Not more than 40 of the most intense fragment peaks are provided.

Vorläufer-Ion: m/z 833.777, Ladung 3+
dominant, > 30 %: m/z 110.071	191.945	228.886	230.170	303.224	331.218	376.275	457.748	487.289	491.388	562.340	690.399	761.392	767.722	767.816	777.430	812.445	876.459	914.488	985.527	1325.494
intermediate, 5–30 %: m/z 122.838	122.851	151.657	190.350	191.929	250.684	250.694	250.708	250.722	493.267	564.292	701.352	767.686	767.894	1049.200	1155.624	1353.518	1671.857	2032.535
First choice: [TMT6plex]-TPVM[Oxidation]MAPTAAQGLAHSQGEK[TMT6plex]
P(correct): 55%
Could also be: [TMT6plex]-TPVMM[Oxidation]APTAAQGLAHSQGEK[TMT6plex] 35%
Neutral mass: 2498.309 Da
Explained peaks, taking the likeliest candidate:
- imm. H, 110.07
- intact tag, 230.17
- a1, 303.22
- b1, 331.22
- y1, 376.28
- y6++, 457.75
- y7++, 493.27
- y3, 562.34
- y4, 690.40
- y5, 777.43
- precursor-CH4SO+++, 812.45
- b6, 876.46
- y6, 914.49
- y7, 985.53
- y9, 1155.62

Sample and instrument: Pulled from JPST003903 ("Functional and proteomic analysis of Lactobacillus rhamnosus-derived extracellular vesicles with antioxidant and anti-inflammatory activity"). Sample organism: Lacticaseibacillus rhamnosus. The sample: strain: BS-Pro-8 (KCTC 15876BP); material: bacterial vesicles (extracellular vesicles and cell-derived vesicles, pooled); method: TMT 6-plex, nano-LC C18, Orbitrap Exploris 480; tmt channels: extracellular vesicles and cell-derived vesicles. Cleaved with trypsin. Fragmentation method: HCD.